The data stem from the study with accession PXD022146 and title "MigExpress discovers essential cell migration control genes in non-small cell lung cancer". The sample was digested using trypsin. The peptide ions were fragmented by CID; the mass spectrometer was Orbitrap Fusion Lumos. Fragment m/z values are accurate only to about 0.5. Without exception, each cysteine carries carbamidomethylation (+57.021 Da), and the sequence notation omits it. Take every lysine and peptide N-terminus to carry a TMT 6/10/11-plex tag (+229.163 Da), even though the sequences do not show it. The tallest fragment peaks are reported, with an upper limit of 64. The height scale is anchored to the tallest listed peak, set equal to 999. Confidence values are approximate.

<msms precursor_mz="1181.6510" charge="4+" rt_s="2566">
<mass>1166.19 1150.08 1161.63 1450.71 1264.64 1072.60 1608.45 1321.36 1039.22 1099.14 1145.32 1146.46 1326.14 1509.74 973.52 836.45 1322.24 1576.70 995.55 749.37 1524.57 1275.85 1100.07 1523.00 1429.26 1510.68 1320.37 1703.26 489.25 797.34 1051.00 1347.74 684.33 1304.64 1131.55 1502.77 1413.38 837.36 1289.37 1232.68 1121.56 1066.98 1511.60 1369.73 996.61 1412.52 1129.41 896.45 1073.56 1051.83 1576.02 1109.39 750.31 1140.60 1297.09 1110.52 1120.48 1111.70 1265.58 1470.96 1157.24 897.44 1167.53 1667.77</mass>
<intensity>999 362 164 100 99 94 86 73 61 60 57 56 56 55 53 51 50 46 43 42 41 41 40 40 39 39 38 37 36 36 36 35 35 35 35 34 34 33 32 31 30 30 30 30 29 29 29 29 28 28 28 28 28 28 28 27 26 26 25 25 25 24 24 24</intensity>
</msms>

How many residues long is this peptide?
A total of 37 residues.

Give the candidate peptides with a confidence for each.
GVQGIIVVNTEGIPIKSTM[Oxidation]DNPTTTQYASLM[Oxidation]HSFILK
Estimated probability: 99%
Other possibilities: nothing close

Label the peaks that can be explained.
y2: 489.25
y4: 749.37
y5: 836.45
y6: 973.52
y7: 1120.48
y22^2+: 1502.77
y24^3+: 1072.60
b5: 684.33
b6: 797.34
b7: 896.45
b8: 995.55
b13: 1509.74
b20^2+: 1264.64
b21^2+: 1321.36
b22^2+: 1369.73
b24^2+: 1470.96
y27-H2O^3+: 1166.19
y5 isotope: 837.36
b8 isotope: 996.61
b13 isotope: 1510.68